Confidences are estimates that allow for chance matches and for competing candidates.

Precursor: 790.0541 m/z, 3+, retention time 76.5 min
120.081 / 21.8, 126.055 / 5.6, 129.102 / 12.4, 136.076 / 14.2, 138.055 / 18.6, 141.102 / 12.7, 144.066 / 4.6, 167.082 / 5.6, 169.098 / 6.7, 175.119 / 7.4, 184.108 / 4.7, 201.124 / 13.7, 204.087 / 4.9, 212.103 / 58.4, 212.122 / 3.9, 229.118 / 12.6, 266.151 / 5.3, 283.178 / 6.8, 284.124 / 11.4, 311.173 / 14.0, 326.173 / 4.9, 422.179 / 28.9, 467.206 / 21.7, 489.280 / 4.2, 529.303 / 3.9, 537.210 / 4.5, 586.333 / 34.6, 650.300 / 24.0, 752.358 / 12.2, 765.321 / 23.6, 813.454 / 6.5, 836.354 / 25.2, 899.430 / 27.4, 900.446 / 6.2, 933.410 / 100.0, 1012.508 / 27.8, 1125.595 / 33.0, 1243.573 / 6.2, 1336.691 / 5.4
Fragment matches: 175.119 y(1) +R; 422.179 y(3) +C[Carbamidomethyl]S; 537.210 y(4) +D; 650.300 y(5) +I; 765.321 y(6) +D; 836.354 y(7) +A; 933.410 y(8) +P; 467.206 y(8) 2+; 1243.573 y(11) +PNV; 229.118 b(2) +DL; 752.358 b(7); 899.430 b(8) +F; 1012.508 b(9) +L; 1125.595 b(10) +L; 1336.691 b(12) +PN; 201.124 a(2); 141.102 int PA-CO; 169.098 int PA; 184.108 int PN-CO; 212.103 int PN; 284.124 int PAD; 311.173 int PNV; 120.081 imm. F
Interpretation: DLELSHGFLLPNVPADIDC[Carbamidomethyl]SR
Probability: 0.90
Also possible: -
Formula: C103H162N28O34S
Mass error: -5.2 ppm
Explained intensity: 78%
Protein match: MACPF domain-containing protein CAD1 (CAD1, Q9C7N2)
Order taken from the database: D1-L2, E3-G7, P11-N12, C19-S20

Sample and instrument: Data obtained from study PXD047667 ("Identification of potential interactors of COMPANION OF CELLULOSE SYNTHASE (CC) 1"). Sample species: Arabidopsis thaliana. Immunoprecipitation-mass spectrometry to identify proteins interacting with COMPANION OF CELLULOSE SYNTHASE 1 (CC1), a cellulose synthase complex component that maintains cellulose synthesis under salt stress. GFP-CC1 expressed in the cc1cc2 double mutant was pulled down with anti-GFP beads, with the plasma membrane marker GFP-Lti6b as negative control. The sample: material: seedlings; time: 10 days growth; medium: liquid half-strength Murashige and Skoog with 1% sucrose; extract: microsomal fraction, anti-GFP immunoprecipitation. Enzymatic digestion was performed using trypsin. Note that the data were acquired on Q Exactive HF with HCD fragmentation.